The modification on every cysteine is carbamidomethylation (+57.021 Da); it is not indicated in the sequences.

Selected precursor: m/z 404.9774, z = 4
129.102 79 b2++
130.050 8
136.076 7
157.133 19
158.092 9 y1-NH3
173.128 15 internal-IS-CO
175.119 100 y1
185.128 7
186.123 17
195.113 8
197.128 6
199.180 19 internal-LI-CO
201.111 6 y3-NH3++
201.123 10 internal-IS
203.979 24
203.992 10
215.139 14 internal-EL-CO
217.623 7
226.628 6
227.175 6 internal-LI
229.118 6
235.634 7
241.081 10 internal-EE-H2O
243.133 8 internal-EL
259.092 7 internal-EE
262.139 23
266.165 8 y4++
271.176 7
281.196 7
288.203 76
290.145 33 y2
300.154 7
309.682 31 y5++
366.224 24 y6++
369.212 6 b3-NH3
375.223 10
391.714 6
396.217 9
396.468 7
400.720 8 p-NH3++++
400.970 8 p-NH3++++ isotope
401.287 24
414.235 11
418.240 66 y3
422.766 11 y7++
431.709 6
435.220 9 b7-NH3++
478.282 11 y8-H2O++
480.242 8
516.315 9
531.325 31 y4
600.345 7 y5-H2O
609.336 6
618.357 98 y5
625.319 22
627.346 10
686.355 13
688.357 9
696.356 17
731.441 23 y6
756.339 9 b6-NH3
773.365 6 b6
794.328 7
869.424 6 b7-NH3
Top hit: KKEEEELISLKDR
Confidence in the match: near certain, 99%
Runners-up: nothing close
Calculated mass: 1615.8781 Da
Intensity explained: 62%
Cleavages seen: 8 of 12
Source protein: Troponin T, cardiac muscle (Tnnt2, P50752)
Location: 127-139
Measured neutral mass: 1615.880 Da

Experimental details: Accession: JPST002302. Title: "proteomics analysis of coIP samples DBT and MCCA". Sampled organism(s): Mus musculus. Recorded for this sample: treatment: IgG control pull-down. The protease here was trypsin. The instrument was Q Exactive, and the fragmentation method was HCD.